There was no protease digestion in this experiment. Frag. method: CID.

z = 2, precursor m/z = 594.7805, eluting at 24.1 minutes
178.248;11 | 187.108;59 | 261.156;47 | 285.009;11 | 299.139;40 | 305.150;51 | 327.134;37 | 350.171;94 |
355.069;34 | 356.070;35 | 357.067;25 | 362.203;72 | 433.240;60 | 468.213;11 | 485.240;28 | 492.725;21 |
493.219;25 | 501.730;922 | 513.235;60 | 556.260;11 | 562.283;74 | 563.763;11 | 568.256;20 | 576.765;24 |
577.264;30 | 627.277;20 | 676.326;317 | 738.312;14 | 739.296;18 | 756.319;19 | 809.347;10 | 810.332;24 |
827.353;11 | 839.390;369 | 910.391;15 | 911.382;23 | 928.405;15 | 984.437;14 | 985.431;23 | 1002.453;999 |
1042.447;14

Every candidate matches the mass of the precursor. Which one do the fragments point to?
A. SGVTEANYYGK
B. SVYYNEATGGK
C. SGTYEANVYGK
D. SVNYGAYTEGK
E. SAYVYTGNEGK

Answer B: SVYYNEATGGK. b and y ions matched: 2 for A, 17 for B, 2 for C, 5 for D and 2 for E.

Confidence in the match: 99%
Marked peaks: 1002.453 = y9; 501.730 = y9++; 839.390 = y8; 676.326 = y7; 350.171 = b3; 562.283 = y6; 362.203 = y4; 433.240 = y5; 513.235 = b4; 187.108 = b2; 261.156 = y3; 299.139 = internal-YY-CO; 327.134 = internal-YY; 485.240 = a4; 493.219 = y9-NH3++; 810.332 = b7-NH3; 911.382 = b8-NH3; 985.431 = b9; 492.725 = y9-H2O++; 627.277 = b5; 756.319 = b6; 739.296 = b6-NH3; 928.405 = b8; 910.391 = b8-H2O; 984.437 = y9-H2O; 738.312 = b6-H2O; 1042.447 = b10; 827.353 = b7; 809.347 = b7-H2O